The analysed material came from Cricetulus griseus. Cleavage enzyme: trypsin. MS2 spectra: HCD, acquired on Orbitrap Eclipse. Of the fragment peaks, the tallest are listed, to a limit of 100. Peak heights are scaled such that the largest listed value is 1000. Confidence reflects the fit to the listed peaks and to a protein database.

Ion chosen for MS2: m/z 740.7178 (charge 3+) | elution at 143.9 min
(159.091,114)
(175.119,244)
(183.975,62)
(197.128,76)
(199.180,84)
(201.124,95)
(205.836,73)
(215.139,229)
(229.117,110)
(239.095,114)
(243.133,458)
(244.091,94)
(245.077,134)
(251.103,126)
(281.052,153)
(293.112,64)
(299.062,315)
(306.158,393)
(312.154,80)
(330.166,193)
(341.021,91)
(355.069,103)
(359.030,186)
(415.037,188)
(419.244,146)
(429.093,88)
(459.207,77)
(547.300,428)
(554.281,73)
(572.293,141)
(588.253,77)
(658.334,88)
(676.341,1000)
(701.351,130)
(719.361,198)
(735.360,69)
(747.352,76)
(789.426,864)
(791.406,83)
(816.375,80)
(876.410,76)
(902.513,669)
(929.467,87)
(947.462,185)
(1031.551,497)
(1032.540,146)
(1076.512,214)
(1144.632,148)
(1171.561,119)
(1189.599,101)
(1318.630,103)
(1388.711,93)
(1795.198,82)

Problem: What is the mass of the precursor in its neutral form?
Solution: The m/z less the proton mass (1.00728), all multiplied by 3, is 2219.132 Da.

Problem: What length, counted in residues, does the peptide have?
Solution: A total of 18 residues.

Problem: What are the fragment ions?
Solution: y1 175.119, int SL 201.124, a2 215.139, int LD 229.117, b2 243.133, int DE 245.077, y2 306.158, b3-H2O 312.154, b3 330.166, y3 419.244, int ESLE 459.207, y4 547.300, b5-H2O 554.281, b5 572.293, y5-H2O 658.334, y5 676.341, b6-H2O 701.351, b6 719.361, y6 789.426, y7 902.513, b8-H2O 929.467, b8 947.462, y8 1031.551, b9 1076.512, y9 1144.632, b10 1189.599, b11 1318.630, y11 1388.711

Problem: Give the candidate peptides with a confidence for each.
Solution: IESLEFLDELELLEQLMR
ID confidence: 0.99
Alternative assignments: n/a

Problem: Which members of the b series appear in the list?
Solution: b2, b3, b5, b6, b8, b9, b10 and b11.

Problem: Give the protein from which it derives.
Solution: Leucine carboxyl methyltransferase 1 (Lcmt1, G3II57), residues 290 to 307 (shared; other genes: 3).

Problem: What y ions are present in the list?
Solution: y1, y2, y3, y4, y5, y6, y7, y8, y9 and y11.

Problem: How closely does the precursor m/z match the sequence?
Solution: Since the calculated m/z is 740.7205, the error works out to -3.6 ppm.